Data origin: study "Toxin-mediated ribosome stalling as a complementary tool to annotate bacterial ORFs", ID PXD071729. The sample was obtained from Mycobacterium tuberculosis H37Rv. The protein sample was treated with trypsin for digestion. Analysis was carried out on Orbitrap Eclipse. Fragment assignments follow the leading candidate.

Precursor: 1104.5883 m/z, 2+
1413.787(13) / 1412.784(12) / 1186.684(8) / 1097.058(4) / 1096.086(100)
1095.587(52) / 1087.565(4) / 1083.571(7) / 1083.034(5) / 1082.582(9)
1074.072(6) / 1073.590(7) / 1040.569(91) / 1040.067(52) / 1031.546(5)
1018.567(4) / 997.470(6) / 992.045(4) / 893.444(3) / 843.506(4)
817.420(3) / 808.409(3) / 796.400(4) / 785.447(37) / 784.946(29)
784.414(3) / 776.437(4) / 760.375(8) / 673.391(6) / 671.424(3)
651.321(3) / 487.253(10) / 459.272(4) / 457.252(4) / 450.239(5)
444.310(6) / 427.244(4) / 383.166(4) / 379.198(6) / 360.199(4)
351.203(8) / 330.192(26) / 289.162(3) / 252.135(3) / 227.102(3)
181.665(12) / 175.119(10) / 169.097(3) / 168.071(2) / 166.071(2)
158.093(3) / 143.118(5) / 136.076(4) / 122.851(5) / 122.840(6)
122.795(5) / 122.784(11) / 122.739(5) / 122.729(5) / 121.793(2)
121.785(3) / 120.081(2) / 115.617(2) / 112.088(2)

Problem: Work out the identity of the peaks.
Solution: imm R-NH3 112.088 | y1-NH3 158.093 | internal PA 169.097 | y1 175.119 | b2 227.102 | y3 289.162 | y4 360.199 | b4-H2O 379.198 | b5-H2O 450.239 | y5 459.272 | y7 671.424 | b15-H2O++ 760.375 | y15-NH3++ 776.437 | y15++ 784.946 | y15++ isotope 785.447 | b8 796.400 | b16-NH3++ 817.420 | y9 843.506 | b9 893.444 | y21-NH3++ 1031.546 | y21++ 1040.067 | y21++ isotope 1040.569 | y11 1073.590 | precursor-H2O++ 1095.587 | precursor-NH3++ 1096.086 | y12 1186.684 | y14 1412.784 | y14 isotope 1413.787

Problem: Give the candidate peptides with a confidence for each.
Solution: EPAVAGDRPELTEATIVVAGGR
ID confidence: almost certain

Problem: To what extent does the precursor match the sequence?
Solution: We calculate m/z 1104.5846, so the error is +3.4 ppm.